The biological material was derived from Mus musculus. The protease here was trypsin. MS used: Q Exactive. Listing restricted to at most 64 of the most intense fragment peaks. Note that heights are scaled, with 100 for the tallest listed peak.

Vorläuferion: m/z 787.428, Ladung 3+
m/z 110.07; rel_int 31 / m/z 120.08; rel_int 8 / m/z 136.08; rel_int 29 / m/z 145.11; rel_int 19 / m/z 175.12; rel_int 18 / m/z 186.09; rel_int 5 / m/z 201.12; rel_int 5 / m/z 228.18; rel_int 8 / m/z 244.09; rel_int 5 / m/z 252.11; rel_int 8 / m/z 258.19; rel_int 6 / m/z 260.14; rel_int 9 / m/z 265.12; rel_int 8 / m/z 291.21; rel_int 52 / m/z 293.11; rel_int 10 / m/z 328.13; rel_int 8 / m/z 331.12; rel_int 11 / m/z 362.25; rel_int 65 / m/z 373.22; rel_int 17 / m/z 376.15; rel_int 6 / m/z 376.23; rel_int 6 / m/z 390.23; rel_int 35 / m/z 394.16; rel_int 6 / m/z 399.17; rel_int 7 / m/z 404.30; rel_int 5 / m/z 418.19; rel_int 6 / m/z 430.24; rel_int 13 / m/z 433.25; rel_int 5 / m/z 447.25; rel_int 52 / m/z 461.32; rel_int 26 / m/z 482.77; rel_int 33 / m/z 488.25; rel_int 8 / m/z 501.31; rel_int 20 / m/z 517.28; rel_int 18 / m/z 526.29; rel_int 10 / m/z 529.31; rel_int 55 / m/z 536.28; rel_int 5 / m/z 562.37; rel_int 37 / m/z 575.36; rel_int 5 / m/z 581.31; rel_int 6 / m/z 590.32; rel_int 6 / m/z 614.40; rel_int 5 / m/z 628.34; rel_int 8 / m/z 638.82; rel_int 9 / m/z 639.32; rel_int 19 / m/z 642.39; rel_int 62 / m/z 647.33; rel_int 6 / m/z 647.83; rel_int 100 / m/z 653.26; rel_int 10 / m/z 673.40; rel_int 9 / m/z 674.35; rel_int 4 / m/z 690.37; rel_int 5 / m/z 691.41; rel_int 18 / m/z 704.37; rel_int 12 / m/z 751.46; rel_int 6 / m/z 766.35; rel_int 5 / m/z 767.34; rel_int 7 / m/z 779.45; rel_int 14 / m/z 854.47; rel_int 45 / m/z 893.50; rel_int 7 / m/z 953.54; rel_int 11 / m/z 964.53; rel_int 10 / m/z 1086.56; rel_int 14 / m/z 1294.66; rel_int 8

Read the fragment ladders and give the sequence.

Converting the precursor at m/z 787.428 (3+) to neutral mass gives 2359.262 Da.

The y series is read from the C-terminus and starts from water plus a proton (19.018):
y1 291.21: +272.19 = K(+144.10)
y2 362.25: +71.04 = A
y3 461.32: +99.07 = V
y4 562.37: +101.05 = T
y5 691.41: +129.04 = E
y6 854.47: +163.06 = Y
y7 953.54: +99.07 = V
How far from the last y ion to MH+? 1406.73 = a gap, not read here

Stepping through the b ions from the N-terminus, beginning from a proton (1.007):
b1 258.19: +257.18 = L/I with the terminal +144.10
b2 373.22: +115.03 = D
b3 430.24: +57.02 = G
b4 529.31: +99.07 = V
b5 642.39: +113.08 = L/I
b6 779.45: +137.06 = H
b7 893.50: +114.05 = N
b8 964.53: +71.03 = A
b? 1294.66: +330.13 = a gap, not read here

b 1294.66 plus y 953.54 differs from the neutral mass plus two protons by 113.08 = L/I

Putting the steps together: (+144.10)-LDGVLHNA<gap 330.13>LVYETVAK(+144.10). This is not a full sequence. L stands for leucine or isoleucine, which have the same mass.

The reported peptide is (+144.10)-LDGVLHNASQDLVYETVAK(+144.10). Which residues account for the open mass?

330.13: SQD, 330.118 by calculation
The whole peptide comes to 2359.263 Da, against 2359.262 measured.

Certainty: secure
What each peak is:
- H immonium, 110.07
- Y immonium, 136.08
- tag ion, 145.11
- internal NA, 186.09
- internal TV, 201.12
- internal QD, 244.09
- internal HN, 252.11
- b1+, 258.19
- internal YE-CO, 265.12
- y1+, 291.21
- internal YE, 293.11
- internal SQD, 331.12
- y2+, 362.25
- b2+, 373.22
- internal YET-H2O, 376.15
- b6++, 390.23
- internal YET, 394.16
- b3+, 430.24
- b7++, 447.25
- y3+, 461.32
- b8++, 482.77
- a4+, 501.31
- b9-H2O++, 517.28
- b9++, 526.29
- b4+, 529.31
- y4+, 562.37
- b10-H2O++, 581.31
- b10++, 590.32
- a5+, 614.40
- b11-H2O++, 638.82
- b11-NH3++, 639.32
- b5+, 642.39
- b11++, 647.83
- y5-H2O+, 673.40
- y5+, 691.41
- b12++, 704.37
- a6+, 751.46
- b6+, 779.45
- y6+, 854.47
- b7+, 893.50
- y7+, 953.54
- b8+, 964.53
- b11+, 1294.66